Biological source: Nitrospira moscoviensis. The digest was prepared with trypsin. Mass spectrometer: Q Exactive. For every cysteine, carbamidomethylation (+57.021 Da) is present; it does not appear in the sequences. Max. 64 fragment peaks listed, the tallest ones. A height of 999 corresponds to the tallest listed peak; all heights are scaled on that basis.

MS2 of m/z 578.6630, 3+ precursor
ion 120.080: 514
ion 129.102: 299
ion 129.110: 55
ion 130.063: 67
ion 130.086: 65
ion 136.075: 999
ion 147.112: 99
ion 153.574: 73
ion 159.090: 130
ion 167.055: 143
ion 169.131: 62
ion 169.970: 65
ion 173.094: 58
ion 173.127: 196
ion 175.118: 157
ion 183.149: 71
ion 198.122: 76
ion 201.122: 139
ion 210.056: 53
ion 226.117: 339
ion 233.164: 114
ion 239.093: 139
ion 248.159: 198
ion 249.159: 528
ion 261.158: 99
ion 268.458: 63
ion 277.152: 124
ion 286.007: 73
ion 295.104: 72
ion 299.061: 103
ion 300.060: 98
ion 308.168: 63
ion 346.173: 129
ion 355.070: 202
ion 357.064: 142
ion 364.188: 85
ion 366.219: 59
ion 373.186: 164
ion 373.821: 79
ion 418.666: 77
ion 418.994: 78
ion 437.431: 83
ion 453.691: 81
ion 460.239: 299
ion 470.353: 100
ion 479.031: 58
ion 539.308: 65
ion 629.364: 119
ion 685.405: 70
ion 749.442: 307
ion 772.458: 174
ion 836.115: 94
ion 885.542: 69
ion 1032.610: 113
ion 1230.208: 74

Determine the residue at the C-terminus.
Lysine, i.e. K.

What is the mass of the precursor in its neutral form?
1732.967 Da; that is (m/z − 1.00728) times 3.

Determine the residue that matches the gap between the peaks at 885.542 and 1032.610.
A residue mass of 147.068, that of phenylalanine (F), matches the observed gap of 147.068.

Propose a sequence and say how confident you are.
1) YLSLPQFLALKPDTK (near certain)

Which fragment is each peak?
136.075 = immonium Y, 249.159 = a2, 120.080 = immonium F, 226.117 = internal PQ, 129.102 = y1-H2O, 460.239 = y4, 248.159 = y2, 173.127 = internal LS-CO, 772.458 = y7, 373.186 = internal PQF, 201.122 = internal LS, 346.173 = b3-H2O, 277.152 = b2, 629.364 = y11 2+, 233.164 = internal FL-CO, 1032.610 = y9, 261.158 = internal FL, 147.112 = y1, 364.188 = b3, 198.122 = internal PQ-CO, 885.542 = y8, 130.086 = y1-NH3, 173.094 = y3-H2O 2+

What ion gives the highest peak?
At m/z 136.075: immonium Y, corresponding to the immonium ion of tyrosine.

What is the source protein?
Uncharacterized protein (NITMOv2_1331, A0A0K2GA57), residues 393 to 407.

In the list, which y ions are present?
y1, y2, y4, y7, y8, y9 and y11.